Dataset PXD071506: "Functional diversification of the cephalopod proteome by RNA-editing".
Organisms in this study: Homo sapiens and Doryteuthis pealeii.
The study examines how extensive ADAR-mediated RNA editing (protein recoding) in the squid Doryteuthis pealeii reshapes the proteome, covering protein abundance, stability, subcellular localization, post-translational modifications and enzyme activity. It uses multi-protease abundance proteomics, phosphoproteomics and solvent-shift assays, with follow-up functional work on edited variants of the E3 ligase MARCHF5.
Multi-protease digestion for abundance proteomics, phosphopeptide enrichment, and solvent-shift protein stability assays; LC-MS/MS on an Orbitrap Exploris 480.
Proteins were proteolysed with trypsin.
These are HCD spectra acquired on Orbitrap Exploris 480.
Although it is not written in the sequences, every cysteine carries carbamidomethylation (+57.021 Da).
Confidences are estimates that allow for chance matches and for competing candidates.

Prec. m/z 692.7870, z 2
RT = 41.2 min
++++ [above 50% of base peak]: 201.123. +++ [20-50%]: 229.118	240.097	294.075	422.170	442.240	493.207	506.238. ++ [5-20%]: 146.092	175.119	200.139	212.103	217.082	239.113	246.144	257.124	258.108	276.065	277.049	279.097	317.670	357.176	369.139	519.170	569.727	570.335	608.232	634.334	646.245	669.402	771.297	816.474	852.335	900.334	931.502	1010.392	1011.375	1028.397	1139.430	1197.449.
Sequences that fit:
1. DIQQEYDAKCD (almost certain, 99%)
Modifications: only the fixed ones
Molecular formula: C56H85N15O24S
Calculated monoisotopic mass: 1383.5613 Da
Precursor mass error: -1.3 ppm
Explained intensity: 65%
Backbone bonds with an ion: 8 of 10
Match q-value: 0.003
Cleavage: one end was not made by the enzyme
Annotated peaks: int. AK 200.139, a2 201.123, b2 229.118, int. QE-H2O 240.097, int. QQ 257.124, int. QE 258.108, y2-H2O 276.065, int. YD 279.097, y2 294.075, b3 357.176, y3 422.170, y4 493.207, y9-H2O^2+ 569.727, y5 608.232, y6 771.297, y7 900.334, y8-H2O 1010.392, y8-NH3 1011.375, y8 1028.397, y9-NH3 1139.430